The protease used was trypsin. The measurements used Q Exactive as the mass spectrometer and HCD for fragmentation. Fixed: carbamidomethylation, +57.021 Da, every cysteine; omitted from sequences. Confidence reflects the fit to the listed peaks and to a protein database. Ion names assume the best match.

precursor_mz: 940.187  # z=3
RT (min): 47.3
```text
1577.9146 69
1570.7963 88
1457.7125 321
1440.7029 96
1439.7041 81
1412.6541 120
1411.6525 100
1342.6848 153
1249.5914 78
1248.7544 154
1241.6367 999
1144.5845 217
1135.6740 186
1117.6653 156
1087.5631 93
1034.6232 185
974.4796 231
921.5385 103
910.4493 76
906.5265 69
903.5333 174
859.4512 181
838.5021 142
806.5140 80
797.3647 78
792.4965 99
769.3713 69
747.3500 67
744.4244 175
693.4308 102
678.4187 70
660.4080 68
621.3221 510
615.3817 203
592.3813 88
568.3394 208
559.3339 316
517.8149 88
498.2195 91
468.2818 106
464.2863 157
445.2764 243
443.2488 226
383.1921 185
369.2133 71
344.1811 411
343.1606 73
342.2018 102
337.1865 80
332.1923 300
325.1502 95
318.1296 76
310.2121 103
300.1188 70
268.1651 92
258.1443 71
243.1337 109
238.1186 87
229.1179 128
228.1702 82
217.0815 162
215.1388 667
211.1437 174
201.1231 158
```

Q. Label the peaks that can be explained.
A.
- y3 +GQK, 332.1923
- y4 +L, 445.2764
- y6 +GL, 615.3817
- y7 +E, 744.4244
- y8 +D, 859.4512
- y9 +D, 974.4796
- y10 +L, 1087.5631
- y11 +G, 1144.5845
- y12 +P, 1241.6367
- y12 2+, 621.3221
- y13 +T, 1342.6848
- y14 +D, 1457.7125
- y15 +I, 1570.7963
- b2 +TL, 215.1388
- b3 +E, 344.1811
- b4 +V, 443.2488
- b8, 838.5021
- b9 2+ +P, 468.2818
- b10 +V, 1034.6232
- b10 2+, 517.8149
- b11 +T, 1135.6740
- b11 2+, 568.3394
- b12 +L, 1248.7544
- b15 +IDT, 1577.9146
- y2-NH3, 258.1443
- y14-H2O, 1439.7041
- b11-H2O, 1117.6653
- b11-H2O 2+, 559.3339
- int VT, 201.1231
- int PL, 211.1437
- int DT, 217.0815
- int VK, 228.1702
- int EV, 229.1179
- int LE, 243.1337
- int PLG, 268.1651
- int LEV, 342.2018
- int TPGL, 369.2133
- int PGLD, 383.1921
- int PLGPV, 464.2863
- int PGLDD, 498.2195
- y14-H2O isotope, 1440.7029

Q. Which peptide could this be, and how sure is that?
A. TLEVKPLGPVTLIDTPGLDDEGLLGQK
P(correct): 0.99

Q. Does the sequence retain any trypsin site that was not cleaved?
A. There are none.

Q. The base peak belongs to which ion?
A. m/z 1241.6367 = y12; the last 12 residues (PGLDDEGLLGQK), charge 1+.